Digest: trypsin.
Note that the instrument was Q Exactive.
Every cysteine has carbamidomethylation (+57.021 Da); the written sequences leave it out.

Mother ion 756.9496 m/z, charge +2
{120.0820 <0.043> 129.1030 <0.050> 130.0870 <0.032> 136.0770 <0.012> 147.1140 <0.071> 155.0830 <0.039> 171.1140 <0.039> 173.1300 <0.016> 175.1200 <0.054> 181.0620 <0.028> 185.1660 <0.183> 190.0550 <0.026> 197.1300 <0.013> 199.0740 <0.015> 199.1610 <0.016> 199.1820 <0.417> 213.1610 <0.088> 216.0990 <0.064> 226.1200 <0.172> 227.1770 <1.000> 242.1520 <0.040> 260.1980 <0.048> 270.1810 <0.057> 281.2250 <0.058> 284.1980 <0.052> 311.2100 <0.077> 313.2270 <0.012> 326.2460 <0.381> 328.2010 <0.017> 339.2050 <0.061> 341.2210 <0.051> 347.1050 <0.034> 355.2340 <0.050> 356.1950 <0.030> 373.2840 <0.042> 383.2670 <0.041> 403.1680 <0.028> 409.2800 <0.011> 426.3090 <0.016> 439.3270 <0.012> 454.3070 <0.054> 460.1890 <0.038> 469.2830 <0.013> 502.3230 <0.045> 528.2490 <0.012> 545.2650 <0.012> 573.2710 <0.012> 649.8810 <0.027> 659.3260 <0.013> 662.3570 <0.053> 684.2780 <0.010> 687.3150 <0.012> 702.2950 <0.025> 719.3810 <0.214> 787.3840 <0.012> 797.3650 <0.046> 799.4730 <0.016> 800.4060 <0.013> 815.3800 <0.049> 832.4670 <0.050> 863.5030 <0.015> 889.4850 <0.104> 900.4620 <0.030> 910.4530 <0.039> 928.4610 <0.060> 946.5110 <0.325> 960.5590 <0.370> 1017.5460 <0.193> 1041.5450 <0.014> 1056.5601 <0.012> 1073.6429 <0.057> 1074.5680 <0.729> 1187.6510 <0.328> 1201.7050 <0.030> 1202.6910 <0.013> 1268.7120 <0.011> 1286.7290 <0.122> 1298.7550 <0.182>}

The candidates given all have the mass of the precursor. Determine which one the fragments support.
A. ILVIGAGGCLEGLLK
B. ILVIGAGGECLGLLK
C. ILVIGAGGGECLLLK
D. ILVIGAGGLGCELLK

D fits best.

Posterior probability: 99%
Peak assignments:
  227.18 b_2
  1074.57 y_11
  199.18 a_2
  326.25 b_3
  1187.65 y_12
  946.51 y_9
  719.38 y_6
  1017.55 y_10
  185.17 LV-28 internal
  1286.73 y_13
  889.49 y_8
  213.16 LV internal
  147.11 y_1
  270.18 VIG internal
  662.36 y_5
  341.22 VIGA internal
  832.47 y_7
  129.10 y_1-18
  260.20 y_2
  502.32 y_4
  373.28 y_3
  383.27 LVIG internal
  242.15 IGA internal
  171.11 IG internal
  460.19 LGCE internal
  347.11 GCE internal
  130.09 y_1-17
  403.17 CEL internal
  439.33 b_4
  1056.56 y_11-18
  1268.71 y_13-18